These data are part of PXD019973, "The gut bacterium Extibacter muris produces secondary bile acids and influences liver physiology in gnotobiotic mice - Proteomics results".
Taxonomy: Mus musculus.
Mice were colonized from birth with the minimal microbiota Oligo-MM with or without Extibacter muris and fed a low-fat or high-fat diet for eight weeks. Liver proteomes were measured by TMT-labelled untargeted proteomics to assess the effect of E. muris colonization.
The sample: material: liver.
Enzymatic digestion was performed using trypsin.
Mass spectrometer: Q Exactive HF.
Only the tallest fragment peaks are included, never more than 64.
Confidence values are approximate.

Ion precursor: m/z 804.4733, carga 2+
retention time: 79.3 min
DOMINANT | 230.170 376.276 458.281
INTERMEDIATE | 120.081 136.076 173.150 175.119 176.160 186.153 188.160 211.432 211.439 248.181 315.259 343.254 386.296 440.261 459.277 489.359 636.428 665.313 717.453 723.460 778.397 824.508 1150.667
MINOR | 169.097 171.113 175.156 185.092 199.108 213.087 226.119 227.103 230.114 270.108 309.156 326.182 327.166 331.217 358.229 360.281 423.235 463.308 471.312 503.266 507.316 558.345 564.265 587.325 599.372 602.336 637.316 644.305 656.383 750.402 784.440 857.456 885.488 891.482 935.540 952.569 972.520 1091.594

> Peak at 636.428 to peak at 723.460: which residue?
The residue mass of serine (S) is 87.032, which matches the gap of 87.032.

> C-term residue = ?
Lysine, i.e. K.

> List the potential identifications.
[TMT6plex]-LDPTQTSFLK[TMT6plex] - 0.99

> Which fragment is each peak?
mz,ion
376.276,y1
489.359,y2
636.428,y3
723.460,y4
824.508,y5
952.569,y6
1150.667,y8
343.254,b1
458.281,b2
656.383,b4
784.440,b5
885.488,b6
972.520,b7
935.540,y6-NH3
315.259,a1
171.113,int PT-CO
185.092,int DP-CO
199.108,int PT
213.087,int DP
230.114,int TQ
309.156,int PTQ-H2O
327.166,int PTQ
120.081,immonium F
230.170,cleaved tag

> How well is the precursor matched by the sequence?
Theoretical m/z = 804.4741, thus error = -1.0 ppm.

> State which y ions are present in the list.
y1, y2, y3, y4, y5, y6 and y8.